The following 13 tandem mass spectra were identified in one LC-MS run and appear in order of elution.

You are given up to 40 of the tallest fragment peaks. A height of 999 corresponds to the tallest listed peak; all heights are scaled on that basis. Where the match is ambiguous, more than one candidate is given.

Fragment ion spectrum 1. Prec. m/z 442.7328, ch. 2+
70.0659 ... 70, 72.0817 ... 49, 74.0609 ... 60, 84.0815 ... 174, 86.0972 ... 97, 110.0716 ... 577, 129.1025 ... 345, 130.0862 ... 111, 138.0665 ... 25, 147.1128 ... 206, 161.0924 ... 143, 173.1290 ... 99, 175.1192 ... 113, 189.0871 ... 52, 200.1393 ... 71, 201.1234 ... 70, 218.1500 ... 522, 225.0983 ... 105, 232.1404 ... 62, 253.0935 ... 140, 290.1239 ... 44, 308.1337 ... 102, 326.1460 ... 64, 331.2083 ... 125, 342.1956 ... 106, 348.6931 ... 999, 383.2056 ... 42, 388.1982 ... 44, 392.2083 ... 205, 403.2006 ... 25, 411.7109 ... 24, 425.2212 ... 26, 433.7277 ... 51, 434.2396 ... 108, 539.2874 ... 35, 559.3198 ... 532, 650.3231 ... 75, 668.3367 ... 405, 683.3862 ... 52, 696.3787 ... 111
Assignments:
| m/z | ion |
|---|---|
| 72.0817 | V immonium |
| 74.0609 | a1 |
| 86.0972 | L/I immonium |
| 110.0716 | H immonium |
| 161.0924 | a2 |
| 175.1192 | y1 |
| 189.0871 | b2 |
| 225.0983 | internal SH |
| 232.1404 | y2 |
| 253.0935 | internal HD |
| 308.1337 | b3-H2O |
| 326.1460 | b3 |
| 331.2083 | y3 |
| 348.6931 | y6²⁺ |
| 383.2056 | y7-H2O²⁺ |
| 392.2083 | y7²⁺ |
| 433.7277 | prec-H2O²⁺ |
| 559.3198 | y5 |
| 696.3787 | y6 |
Proposed peptide: TSHDIVGR (prob. 85%)

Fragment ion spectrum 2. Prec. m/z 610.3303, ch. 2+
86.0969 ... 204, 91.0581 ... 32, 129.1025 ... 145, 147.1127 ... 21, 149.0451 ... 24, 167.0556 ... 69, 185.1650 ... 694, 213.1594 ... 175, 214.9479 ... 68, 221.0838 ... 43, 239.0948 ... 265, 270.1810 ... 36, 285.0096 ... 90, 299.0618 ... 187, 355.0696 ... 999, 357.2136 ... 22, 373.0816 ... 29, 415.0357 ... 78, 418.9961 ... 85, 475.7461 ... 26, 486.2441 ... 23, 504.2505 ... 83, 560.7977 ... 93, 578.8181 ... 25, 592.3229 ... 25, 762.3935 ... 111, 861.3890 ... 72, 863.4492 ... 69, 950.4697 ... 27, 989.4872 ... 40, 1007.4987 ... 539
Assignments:
| m/z | ion |
|---|---|
| 86.0969 | L/I immonium |
| 129.1025 | y1-H2O |
| 147.1127 | y1 |
| 185.1650 | a2 |
| 213.1594 | b2 |
| 270.1810 | b3 |
| 357.2136 | b4 |
| 475.7461 | y9²⁺ |
| 504.2505 | y10²⁺ |
| 560.7977 | y11²⁺ |
| 762.3935 | y7 |
| 863.4492 | y8 |
| 950.4697 | y9 |
| 989.4872 | y10-H2O |
| 1007.4987 | y10 |
Proposed peptide: VIGSTGSDEKVK (prob. 98%)

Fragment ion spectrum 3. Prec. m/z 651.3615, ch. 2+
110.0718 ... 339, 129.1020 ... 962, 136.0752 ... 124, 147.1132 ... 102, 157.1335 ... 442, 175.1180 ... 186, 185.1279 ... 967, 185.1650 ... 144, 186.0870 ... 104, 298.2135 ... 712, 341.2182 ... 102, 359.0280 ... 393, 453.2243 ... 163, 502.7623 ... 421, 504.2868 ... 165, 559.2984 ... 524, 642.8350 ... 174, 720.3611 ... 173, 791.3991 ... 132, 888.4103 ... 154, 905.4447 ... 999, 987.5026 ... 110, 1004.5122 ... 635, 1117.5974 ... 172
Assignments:
| m/z | ion |
|---|---|
| 157.1335 | a2 |
| 175.1180 | y1 |
| 185.1279 | b2 |
| 186.0870 | internal NA |
| 298.2135 | b3 |
| 453.2243 | y8²⁺ |
| 502.7623 | y9²⁺ |
| 504.2868 | y4 |
| 559.2984 | y10²⁺ |
| 720.3611 | y6 |
| 791.3991 | y7 |
| 888.4103 | y8-NH3 |
| 905.4447 | y8 |
| 1004.5122 | y9 |
| 1117.5974 | y10 |
Proposed peptide: AILVNATDKSNR (prob. 98%)

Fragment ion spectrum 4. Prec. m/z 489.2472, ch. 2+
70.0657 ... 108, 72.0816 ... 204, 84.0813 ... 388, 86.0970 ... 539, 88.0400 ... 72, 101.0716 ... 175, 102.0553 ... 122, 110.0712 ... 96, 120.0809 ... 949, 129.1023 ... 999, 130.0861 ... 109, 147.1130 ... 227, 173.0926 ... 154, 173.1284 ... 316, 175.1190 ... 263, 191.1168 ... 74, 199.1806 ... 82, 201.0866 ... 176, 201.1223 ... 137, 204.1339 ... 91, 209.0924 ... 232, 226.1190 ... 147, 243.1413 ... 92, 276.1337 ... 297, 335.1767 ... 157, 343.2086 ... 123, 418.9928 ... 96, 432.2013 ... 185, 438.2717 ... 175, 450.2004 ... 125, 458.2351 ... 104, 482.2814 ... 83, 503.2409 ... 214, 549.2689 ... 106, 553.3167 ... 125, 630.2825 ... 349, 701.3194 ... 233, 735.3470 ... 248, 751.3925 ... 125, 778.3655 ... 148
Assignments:
| m/z | ion |
|---|---|
| 72.0816 | V immonium |
| 84.0813 | K-NH3 immonium |
| 88.0400 | D immonium |
| 129.1023 | y1-H2O |
| 130.0861 | y1-NH3 |
| 147.1130 | y1 |
| 204.1339 | y2 |
| 226.1190 | b2-NH3 |
| 243.1413 | b2 |
| 335.1767 | y3 |
| 450.2004 | y4 |
| 549.2689 | y5 |
| 735.3470 | y6 |
Proposed peptide: NKWVDMGK (prob. 95%)

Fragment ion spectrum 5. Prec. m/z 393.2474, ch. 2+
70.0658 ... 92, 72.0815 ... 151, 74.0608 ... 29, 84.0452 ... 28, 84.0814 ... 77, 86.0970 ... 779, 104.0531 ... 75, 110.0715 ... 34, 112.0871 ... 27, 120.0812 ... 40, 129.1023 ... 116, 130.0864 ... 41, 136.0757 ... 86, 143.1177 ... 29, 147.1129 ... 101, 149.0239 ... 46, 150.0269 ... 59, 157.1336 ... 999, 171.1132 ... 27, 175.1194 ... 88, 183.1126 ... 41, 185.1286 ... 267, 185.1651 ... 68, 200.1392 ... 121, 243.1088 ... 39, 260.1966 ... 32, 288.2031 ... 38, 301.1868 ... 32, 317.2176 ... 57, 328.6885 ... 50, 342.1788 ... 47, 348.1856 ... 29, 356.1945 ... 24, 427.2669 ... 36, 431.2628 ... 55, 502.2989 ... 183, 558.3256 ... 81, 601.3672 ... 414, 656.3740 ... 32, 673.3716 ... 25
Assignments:
| m/z | ion |
|---|---|
| 72.0815 | V immonium |
| 84.0814 | K-NH3 immonium |
| 86.0970 | L/I immonium |
| 129.1023 | y1-H2O |
| 130.0864 | y1-NH3 |
| 143.1177 | internal VA-CO |
| 147.1129 | y1 |
| 157.1336 | a2 |
| 171.1132 | internal VA |
| 185.1286 | b2 |
| 243.1088 | internal ANG |
| 260.1966 | y2 |
| 301.1868 | y6²⁺ |
| 317.2176 | y3 |
| 342.1788 | internal VANG |
| 356.1945 | internal ANGL |
| 431.2628 | y4 |
| 502.2989 | y5 |
| 601.3672 | y6 |
Proposed peptide: AIVANGLK (prob. 95%)

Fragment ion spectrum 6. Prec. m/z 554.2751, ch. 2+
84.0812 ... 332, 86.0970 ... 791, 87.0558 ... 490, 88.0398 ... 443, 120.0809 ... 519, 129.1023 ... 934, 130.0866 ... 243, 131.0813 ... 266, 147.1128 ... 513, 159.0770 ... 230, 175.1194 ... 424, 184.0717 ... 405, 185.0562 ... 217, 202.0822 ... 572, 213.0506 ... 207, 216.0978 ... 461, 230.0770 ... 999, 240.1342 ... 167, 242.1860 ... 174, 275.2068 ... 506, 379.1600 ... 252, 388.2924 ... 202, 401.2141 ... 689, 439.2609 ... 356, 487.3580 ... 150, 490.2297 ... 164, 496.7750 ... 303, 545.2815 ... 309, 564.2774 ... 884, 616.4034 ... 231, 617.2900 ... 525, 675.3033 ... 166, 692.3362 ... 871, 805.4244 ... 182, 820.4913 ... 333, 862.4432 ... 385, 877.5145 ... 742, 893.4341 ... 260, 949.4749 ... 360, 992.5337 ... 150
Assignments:
| m/z | ion |
|---|---|
| 86.0970 | L/I immonium |
| 131.0813 | a2 |
| 159.0770 | b2 |
| 175.1194 | y1 |
| 401.2141 | y3 |
| 564.2774 | y4 |
| 675.3033 | y5-NH3 |
| 692.3362 | y5 |
| 805.4244 | y6 |
| 862.4432 | y7 |
| 949.4749 | y8 |
Proposed peptide: ASSGLQYPER (prob. 99%)

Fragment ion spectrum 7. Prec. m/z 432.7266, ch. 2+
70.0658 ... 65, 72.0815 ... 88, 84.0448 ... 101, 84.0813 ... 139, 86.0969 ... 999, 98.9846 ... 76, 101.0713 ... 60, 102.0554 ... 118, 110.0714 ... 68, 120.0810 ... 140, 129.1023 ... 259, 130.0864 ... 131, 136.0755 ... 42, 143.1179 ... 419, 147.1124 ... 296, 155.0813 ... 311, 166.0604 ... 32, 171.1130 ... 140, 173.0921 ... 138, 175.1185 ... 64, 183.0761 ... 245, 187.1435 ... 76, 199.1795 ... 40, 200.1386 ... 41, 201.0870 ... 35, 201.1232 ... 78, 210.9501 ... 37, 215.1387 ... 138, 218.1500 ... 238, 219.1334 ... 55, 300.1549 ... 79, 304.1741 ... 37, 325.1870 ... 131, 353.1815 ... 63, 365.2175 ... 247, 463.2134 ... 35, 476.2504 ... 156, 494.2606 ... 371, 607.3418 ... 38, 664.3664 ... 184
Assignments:
| m/z | ion |
|---|---|
| 84.0448 | E-H2O immonium |
| 84.0813 | K-NH3 immonium |
| 86.0969 | L/I immonium |
| 102.0554 | a1 |
| 120.0810 | F immonium |
| 129.1023 | y1-H2O |
| 130.0864 | y1-NH3 |
| 143.1179 | internal GL-CO |
| 147.1124 | y1 |
| 171.1130 | internal GL |
| 173.0921 | a2 |
| 183.0761 | b2-H2O |
| 200.1386 | y2-H2O |
| 201.0870 | b2 |
| 201.1232 | y2-NH3 |
| 218.1500 | y2 |
| 300.1549 | internal GLE |
| 304.1741 | y5²⁺ |
| 353.1815 | b4-H2O |
| 365.2175 | y3 |
| 476.2504 | y4-H2O |
| 494.2606 | y4 |
| 607.3418 | y5 |
| 664.3664 | y6 |
Proposed peptide: EAGLEFAK (prob. 98%)

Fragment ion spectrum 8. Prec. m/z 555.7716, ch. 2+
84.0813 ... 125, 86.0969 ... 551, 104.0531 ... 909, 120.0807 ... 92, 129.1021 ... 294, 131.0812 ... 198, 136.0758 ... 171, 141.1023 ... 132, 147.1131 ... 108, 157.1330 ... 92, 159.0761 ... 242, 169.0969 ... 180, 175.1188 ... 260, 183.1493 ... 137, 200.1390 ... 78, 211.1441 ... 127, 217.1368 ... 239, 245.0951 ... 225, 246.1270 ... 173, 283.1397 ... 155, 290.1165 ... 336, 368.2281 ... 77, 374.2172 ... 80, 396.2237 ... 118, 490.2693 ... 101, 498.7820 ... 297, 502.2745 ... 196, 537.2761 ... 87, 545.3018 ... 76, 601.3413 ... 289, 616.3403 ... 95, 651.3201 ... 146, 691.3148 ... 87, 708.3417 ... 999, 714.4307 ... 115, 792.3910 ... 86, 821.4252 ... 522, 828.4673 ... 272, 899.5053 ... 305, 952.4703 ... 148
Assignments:
| m/z | ion |
|---|---|
| 86.0969 | L/I immonium |
| 104.0531 | M immonium |
| 120.0807 | F immonium |
| 131.0812 | a2 |
| 159.0761 | b2 |
| 175.1188 | y1 |
| 290.1165 | b3 |
| 537.2761 | y4 |
| 651.3201 | y5 |
| 691.3148 | y6-NH3 |
| 708.3417 | y6 |
| 821.4252 | y7 |
| 952.4703 | y8 |
Proposed peptide: SAMLGNSFQR (prob. 95%)
Further peaks fit a co-eluting peptide: LPANLVQAQR/2 at m/z 555.32, with b2 211.1441, y3 374.2172, b4 396.2237, y4 502.2745, y5 601.3413, y7 828.4673, y8 899.5053

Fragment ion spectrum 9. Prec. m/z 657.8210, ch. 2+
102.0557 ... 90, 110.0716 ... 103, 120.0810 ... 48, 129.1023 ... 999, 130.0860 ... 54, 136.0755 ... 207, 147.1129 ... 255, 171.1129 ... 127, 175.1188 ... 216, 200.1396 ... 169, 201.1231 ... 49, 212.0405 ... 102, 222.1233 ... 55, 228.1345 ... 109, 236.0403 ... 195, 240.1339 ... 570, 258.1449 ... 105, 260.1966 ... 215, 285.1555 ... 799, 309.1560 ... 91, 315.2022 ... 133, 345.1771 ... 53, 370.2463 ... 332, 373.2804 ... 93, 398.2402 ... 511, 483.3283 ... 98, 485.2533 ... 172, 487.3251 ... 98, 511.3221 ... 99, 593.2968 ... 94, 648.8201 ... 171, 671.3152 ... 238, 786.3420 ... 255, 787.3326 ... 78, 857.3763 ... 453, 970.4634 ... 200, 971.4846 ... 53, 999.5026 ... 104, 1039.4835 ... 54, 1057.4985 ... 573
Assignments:
| m/z | ion |
|---|---|
| 102.0557 | a1 |
| 120.0810 | F immonium |
| 136.0755 | Y immonium |
| 175.1188 | y1 |
| 201.1231 | internal SL |
| 240.1339 | b2-H2O |
| 258.1449 | b2 |
| 345.1771 | b3 |
| 485.2533 | y3 |
| 593.2968 | y10²⁺ |
| 648.8201 | prec-H2O²⁺ |
| 671.3152 | y5 |
| 786.3420 | y6 |
| 857.3763 | y7 |
| 970.4634 | y8 |
| 1039.4835 | y9-H2O |
| 1057.4985 | y9 |
Proposed peptide: EKSLADADFYR (prob. 99%)

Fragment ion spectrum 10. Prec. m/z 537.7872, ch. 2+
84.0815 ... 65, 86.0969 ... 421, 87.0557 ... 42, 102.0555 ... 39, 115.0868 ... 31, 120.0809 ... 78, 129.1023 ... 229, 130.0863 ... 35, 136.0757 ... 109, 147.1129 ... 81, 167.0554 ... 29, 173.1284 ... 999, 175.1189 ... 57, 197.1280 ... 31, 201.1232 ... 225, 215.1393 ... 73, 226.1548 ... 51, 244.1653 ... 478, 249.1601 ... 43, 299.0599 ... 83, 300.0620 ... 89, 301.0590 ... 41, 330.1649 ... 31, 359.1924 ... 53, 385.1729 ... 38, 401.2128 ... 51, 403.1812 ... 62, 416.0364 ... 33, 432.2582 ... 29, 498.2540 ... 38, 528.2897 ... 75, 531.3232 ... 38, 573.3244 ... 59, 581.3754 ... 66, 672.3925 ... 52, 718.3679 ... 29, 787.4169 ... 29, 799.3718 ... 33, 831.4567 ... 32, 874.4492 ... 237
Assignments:
| m/z | ion |
|---|---|
| 84.0815 | K-NH3 immonium |
| 86.0969 | L/I immonium |
| 102.0555 | E immonium |
| 129.1023 | y1-H2O |
| 130.0863 | y1-NH3 |
| 147.1129 | y1 |
| 173.1284 | a2 |
| 201.1232 | b2 |
| 226.1548 | y2-H2O |
| 244.1653 | y2 |
| 330.1649 | internal ESI |
| 385.1729 | b4-H2O |
| 403.1812 | b4 |
| 573.3244 | y5 |
| 672.3925 | y6 |
| 787.4169 | y7 |
| 874.4492 | y8 |
Proposed peptide: LSSDVESIPK (prob. 95%)

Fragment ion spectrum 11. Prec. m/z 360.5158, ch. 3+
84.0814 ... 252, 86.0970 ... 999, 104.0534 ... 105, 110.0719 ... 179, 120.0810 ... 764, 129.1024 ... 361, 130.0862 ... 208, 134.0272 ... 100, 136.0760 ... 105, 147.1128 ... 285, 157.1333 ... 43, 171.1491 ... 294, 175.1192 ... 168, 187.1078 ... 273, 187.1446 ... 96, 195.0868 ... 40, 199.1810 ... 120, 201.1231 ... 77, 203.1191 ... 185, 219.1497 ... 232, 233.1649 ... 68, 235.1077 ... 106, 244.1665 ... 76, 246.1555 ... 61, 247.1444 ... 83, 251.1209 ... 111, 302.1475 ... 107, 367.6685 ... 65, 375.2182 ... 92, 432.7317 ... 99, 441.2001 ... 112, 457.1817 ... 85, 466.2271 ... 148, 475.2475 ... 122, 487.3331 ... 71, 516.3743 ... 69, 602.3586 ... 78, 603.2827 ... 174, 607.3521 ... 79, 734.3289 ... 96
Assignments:
| m/z | ion |
|---|---|
| 84.0814 | K-NH3 immonium |
| 104.0534 | M immonium |
| 110.0719 | H immonium |
| 120.0810 | F immonium |
| 129.1024 | y1-H2O |
| 130.0862 | y1-NH3 |
| 147.1128 | y1 |
| 171.1491 | a2 |
| 302.1475 | y5²⁺ |
| 367.6685 | y6²⁺ |
| 441.2001 | y7²⁺ |
| 457.1817 | internal HGFD |
| 466.2271 | y4 |
| 603.2827 | y5 |
| 734.3289 | y6 |
Proposed peptide: VVFMHGFDK (prob. 95%)

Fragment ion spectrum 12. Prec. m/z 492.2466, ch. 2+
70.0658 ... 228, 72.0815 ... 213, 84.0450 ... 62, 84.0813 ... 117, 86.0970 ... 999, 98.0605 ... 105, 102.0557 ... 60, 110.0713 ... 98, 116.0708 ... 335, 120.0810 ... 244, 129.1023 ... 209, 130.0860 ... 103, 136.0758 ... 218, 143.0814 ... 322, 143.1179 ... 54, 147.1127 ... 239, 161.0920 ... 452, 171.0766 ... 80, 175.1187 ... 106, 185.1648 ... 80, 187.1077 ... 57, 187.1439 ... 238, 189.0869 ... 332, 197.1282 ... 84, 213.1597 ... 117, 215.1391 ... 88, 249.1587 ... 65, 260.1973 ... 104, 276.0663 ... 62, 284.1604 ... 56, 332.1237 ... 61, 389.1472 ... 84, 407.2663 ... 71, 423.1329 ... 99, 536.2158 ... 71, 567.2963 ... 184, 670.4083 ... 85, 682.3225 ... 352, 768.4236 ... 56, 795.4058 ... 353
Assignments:
| m/z | ion |
|---|---|
| 84.0813 | K-NH3 immonium |
| 86.0970 | L/I immonium |
| 120.0810 | F immonium |
| 129.1023 | y1-H2O |
| 130.0860 | y1-NH3 |
| 147.1127 | y1 |
| 161.0920 | a2 |
| 171.0766 | b2-H2O |
| 187.1439 | internal TL-CO |
| 189.0869 | b2 |
| 197.1282 | internal TL-H2O |
| 215.1391 | internal TL |
| 260.1973 | y2 |
| 276.0663 | internal DC(+57.02) |
| 284.1604 | b3-H2O |
| 389.1472 | internal LDC(+57.02) |
| 407.2663 | y3 |
| 423.1329 | internal DC(+57.02)F |
| 536.2158 | internal LDC(+57.02)F |
| 567.2963 | y4 |
| 682.3225 | y5 |
| 795.4058 | y6 |
Proposed peptide: STLDC(+57.02)FIK (prob. 98%)

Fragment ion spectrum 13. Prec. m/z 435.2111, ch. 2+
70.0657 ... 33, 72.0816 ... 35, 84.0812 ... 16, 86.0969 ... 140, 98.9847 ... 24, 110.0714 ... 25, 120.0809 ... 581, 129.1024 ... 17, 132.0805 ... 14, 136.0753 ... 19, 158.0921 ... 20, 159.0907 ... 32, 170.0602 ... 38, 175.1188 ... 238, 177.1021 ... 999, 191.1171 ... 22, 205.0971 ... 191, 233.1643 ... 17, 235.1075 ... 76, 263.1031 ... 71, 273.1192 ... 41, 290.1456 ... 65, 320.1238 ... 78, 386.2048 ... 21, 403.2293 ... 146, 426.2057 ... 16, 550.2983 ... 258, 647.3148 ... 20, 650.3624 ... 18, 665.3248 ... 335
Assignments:
| m/z | ion |
|---|---|
| 86.0969 | L/I immonium |
| 120.0809 | F immonium |
| 158.0921 | y1-NH3 |
| 175.1188 | y1 |
| 177.1021 | a2 |
| 205.0971 | b2 |
| 235.1075 | internal FD-CO |
| 263.1031 | internal FD |
| 273.1192 | y2-NH3 |
| 290.1456 | y2 |
| 320.1238 | b3 |
| 386.2048 | y3-NH3 |
| 403.2293 | y3 |
| 426.2057 | prec-H2O²⁺ |
| 550.2983 | y4 |
| 647.3148 | y5-H2O |
| 665.3248 | y5 |
Proposed peptide: GFDFIDR (prob. 85%)

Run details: Proteolytic enzyme: trypsin. Instrument of acquisition: Q Exactive HF.